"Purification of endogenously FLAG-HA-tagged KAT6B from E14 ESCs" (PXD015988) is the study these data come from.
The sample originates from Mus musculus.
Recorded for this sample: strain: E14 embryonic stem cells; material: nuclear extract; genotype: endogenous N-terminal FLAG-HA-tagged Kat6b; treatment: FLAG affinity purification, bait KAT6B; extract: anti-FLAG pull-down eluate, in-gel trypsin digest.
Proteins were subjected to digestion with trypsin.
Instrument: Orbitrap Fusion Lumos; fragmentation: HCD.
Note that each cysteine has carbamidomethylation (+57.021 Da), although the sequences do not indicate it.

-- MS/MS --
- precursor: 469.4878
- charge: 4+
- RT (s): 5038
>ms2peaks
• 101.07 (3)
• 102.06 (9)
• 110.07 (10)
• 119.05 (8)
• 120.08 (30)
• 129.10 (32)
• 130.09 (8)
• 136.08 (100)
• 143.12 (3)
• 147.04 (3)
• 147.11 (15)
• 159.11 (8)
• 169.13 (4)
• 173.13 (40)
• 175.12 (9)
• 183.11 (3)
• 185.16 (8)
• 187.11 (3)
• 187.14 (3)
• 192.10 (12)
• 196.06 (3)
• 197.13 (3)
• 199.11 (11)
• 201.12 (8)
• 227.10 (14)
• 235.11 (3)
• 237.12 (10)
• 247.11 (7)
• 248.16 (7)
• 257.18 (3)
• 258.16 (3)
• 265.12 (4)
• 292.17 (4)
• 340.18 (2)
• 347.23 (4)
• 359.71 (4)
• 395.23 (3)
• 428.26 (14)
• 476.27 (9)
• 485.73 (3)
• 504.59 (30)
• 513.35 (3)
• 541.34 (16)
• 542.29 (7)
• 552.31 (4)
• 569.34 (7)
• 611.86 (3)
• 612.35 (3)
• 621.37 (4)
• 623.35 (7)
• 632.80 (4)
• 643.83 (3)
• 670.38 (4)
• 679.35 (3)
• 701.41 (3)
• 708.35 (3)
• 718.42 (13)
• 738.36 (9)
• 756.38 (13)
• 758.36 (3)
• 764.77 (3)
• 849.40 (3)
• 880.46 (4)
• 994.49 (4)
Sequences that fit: {"YTVPEYKDSLHFFTK": "99%"}
Molecular formula: C90H127N19O25 | Monoisotopic mass: 1873.9251 Da | Precursor error: -1.6 ppm | Intensity explained: 65% | Cleavages seen: 8 of 14 | Source protein: Guanine nucleotide-binding protein-like 3 (Gnl3, Q8CI11) | Position in protein: 348-362 | Taxon: Mus musculus
Annotated peaks:
imm(E)	102.06
imm(H)	110.07
imm(F)	120.08
y1-H2O	129.10
y1-NH3	130.09
imm(Y)	136.08
y1	147.11
int(VP-CO)	169.13
int(TV-CO)	173.13
int(TV-H2O)	183.11
int(VP)	197.13
int(PE-CO)	199.11
int(TV)	201.12
int(PE)	227.10
a2	237.12
b2-H2O	247.11
y2	248.16
b2	265.12
y5 2+	340.18
y3	395.23
y12 3+	504.59
y4	542.29
y5	679.35
y12 2+	756.38
y8	994.49